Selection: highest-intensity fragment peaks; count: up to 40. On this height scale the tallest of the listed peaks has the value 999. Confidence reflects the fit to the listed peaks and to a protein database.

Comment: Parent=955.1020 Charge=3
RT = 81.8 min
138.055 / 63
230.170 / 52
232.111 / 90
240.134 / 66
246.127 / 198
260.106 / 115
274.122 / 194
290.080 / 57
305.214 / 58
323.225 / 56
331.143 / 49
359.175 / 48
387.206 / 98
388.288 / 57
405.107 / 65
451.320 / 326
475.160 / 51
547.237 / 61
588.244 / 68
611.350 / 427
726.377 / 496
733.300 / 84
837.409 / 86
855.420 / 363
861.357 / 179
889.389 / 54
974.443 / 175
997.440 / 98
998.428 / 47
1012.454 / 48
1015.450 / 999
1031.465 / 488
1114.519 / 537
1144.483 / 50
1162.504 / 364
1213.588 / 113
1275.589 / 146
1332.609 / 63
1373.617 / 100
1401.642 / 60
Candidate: C[+57.0215]ILC[+57.0215]GEQLGMLGSAC[+57.0215]VVC[+57.0215]EDC[+57.0215]K[+304.2071] (99%)
Theoretical neutral mass: 2862.2837 Da; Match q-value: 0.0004; Source protein: Rabphilin-3A (Rph3a, P47709); Residues: 94-115; Taxon: Rattus norvegicus; Measured neutral mass: 2862.284 Da
Fragment matches: y5+ 1015.450 | y6+ 1114.519 | y3+ 726.377 | b9+ 1031.465 | y2+ 611.350 | b10+ 1162.504 | y4+ 855.420 | y1+ 451.320 | a2+ 246.127 | b2+ 274.122 | b7+ 861.357 | b8+ 974.443 | b11+ 1275.589 | internal C[+57.0215]V 260.106 | y7+ 1213.588 | y8+ 1373.617 | b3+ 387.206 | y5-H2O+ 997.440 | internal C[+57.0215]V-CO 232.111 | y4-H2O+ 837.409 | b6+ 733.300 | internal C[+57.0215]ED 405.107 | b12+ 1332.609 | b4+ 547.237 | b13-H2O+ 1401.642 | cleaved tag 305.214 | internal C[+57.0215]E 290.080 | internal C[+57.0215]GEQ 475.160 | internal LC[+57.0215]G 331.143 | internal C[+57.0215]VV 359.175 | y5-NH3+ 998.428

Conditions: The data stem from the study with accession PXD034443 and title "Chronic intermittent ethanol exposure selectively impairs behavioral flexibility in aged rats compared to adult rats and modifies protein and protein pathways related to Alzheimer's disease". The material is from Rattus norvegicus. Experimental condition: material: hippocampus; time: young adult (8 weeks old at start); tmt mix: ethanol gavage and water gavage rats; fraction: 19. The peptides result from digestion with trypsin. Mass spectrometer: Q Exactive HF.